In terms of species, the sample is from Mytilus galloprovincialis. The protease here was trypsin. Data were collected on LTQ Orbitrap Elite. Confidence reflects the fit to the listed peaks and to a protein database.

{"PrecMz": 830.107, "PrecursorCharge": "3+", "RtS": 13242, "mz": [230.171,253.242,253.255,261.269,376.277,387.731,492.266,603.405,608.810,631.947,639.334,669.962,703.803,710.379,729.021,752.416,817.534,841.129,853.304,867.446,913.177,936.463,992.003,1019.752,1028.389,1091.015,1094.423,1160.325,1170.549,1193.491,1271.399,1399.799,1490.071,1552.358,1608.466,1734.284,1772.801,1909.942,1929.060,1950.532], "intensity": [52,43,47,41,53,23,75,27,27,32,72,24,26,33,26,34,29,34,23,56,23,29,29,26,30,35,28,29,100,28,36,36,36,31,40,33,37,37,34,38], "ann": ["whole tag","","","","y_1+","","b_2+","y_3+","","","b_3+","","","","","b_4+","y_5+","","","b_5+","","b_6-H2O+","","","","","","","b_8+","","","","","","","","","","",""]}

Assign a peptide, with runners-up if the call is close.
- [+229.1629]-FDFLDSTDIEC[+57.0215]VLTNIK[+229.1629]: 99%

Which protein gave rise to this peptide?
Uncharacterized protein (MGAL_10B081404, A0A8B6EUJ0), residues 143 to 159.

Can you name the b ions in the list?
b2, b3, b4, b5 and b8.

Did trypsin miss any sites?
No, none.